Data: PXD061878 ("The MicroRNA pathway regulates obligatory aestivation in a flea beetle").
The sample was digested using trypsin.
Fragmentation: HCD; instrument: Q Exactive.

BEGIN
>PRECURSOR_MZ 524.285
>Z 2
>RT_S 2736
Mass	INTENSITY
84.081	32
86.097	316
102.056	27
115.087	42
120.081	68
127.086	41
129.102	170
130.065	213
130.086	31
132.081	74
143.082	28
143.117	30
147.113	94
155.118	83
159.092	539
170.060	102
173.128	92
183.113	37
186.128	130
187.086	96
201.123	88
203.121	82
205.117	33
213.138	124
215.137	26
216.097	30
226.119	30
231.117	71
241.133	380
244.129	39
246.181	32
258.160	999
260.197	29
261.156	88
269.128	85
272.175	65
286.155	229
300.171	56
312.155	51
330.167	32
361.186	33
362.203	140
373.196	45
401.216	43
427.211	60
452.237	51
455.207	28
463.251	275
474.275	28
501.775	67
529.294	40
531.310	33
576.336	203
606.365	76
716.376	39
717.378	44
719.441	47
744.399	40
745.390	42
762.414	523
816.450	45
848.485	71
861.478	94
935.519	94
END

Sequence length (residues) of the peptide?
Number of residues: 8.

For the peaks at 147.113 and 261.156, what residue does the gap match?
That is a gap of 114.043, so it matches asparagine (N) (residue mass 114.043).

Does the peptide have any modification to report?
None.

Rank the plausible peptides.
{"WVWLTTNK": "firm, 99%"}

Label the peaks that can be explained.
[(147.113, "y1+"), (261.156, "y2+"), (362.203, "y3+"), (463.251, "y4+"), (576.336, "y5+"), (762.414, "y6+"), (861.478, "y7+"), (286.155, "b2+"), (129.102, "y1-H2O+"), (130.086, "y1-NH3+"), (244.129, "y2-NH3+"), (744.399, "y6-H2O+"), (745.390, "y6-NH3+"), (373.196, "y6-NH3++"), (258.160, "a2+"), (215.137, "int. LT"), (216.097, "int. TN"), (272.175, "int. WL-CO"), (300.171, "int. WL"), (401.216, "int. WLT"), (84.081, "imm K-NH3"), (86.097, "imm L/I"), (159.092, "imm W")]